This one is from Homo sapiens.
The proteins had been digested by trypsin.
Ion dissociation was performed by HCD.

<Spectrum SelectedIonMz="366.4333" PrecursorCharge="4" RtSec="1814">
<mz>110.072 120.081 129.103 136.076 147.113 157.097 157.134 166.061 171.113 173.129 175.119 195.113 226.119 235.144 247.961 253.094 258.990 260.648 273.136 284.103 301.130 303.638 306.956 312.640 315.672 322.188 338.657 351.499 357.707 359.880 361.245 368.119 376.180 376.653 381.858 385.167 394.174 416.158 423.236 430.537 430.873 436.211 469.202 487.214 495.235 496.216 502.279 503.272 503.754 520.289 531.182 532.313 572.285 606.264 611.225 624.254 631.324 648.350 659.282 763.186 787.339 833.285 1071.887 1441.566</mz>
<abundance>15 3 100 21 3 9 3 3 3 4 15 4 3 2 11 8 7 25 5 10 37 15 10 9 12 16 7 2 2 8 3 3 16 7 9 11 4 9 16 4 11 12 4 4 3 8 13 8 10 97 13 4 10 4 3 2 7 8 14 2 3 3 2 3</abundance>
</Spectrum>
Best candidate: GVYHDDKQPTFR (99%)
Mods: none
Formula: C65H95N19O20
Theoretical neutral mass: 1461.7001 Da
Intensity explained: 70%
Bond coverage: 8 of 11
From protein: Glucoside xylosyltransferase 2 (GXYLT2, A0PJZ3)
Location: 364-375
Organism: Homo sapiens
Order not fixed by the main ion series: G1-V2, D5-K7
Ion assignments:
175.12,y1
322.19,y2
423.24,y3
520.29,y4
260.65,y4++
648.35,y5
503.75,y8++
572.29,y9++
381.86,y9+++
436.21,y10+++
157.10,b2
502.28,y4-H2O
631.32,y5-NH3
315.67,y5-H2O++
495.24,y8-NH3++
129.10,a2
226.12,int QP
253.09,int HD
273.14,int YH-CO
301.13,int YH
368.12,int HDD
416.16,int YHD
487.21,int DDKQ
496.22,int HDDK
531.18,int YHDD
110.07,immonium H
120.08,immonium F
136.08,immonium Y